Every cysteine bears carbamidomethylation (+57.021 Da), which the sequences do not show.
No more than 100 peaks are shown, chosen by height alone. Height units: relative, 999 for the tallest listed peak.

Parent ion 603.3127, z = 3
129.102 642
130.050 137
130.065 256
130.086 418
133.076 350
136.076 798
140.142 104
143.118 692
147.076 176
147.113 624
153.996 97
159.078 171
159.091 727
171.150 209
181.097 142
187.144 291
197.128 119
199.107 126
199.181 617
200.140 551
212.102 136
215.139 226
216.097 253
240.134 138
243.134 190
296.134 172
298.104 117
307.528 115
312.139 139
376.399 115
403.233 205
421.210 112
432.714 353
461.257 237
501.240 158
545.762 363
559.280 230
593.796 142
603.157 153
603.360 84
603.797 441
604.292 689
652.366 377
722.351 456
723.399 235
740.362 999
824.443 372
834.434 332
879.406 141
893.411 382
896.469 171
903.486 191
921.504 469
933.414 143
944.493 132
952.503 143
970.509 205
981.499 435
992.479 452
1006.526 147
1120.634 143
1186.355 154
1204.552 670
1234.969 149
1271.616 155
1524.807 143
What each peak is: 129.102 (y1-H2O); 130.086 (y1-NH3); 136.076 (imm Y); 147.076 (y2-NH3²⁺); 147.113 (y1); 240.134 (b2-H2O); 421.210 (y3-NH3); 461.257 (y8²⁺); 652.366 (y5); 722.351 (b6-H2O); 723.399 (y6); 740.362 (b6); 824.443 (y7); 903.486 (y8-H2O); 921.504 (y8)
Best match: KEFATYFPTATLQYK
Estimated probability: 0.90
Calculated monoisotopic mass: 1806.9192 Da
Matched intensity: 33%
Bond coverage: 6 of 14
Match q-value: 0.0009
From protein: Small ribosomal subunit protein uS9 (rpsI, A0A1M6R974)
Taxon: Flavobacterium johnsoniae
Order not shown by the fragments: K1-Y6, T11-Y14

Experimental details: Species sampled: Flavobacterium johnsoniae. Experimental condition: strain: CJ1827 (streptomycin-resistant derivative of ATCC 17061); material: cell lysate; medium: Casitone Yeast Extract (CYE); extract: anti-GFP co-immunoprecipitation after DSSO cross-linking. Proteolysis: trypsin. The mass spectrometer used for acquisition was Q Exactive Plus. Fragments with a clear isotope pattern were recalculated as singly charged ions.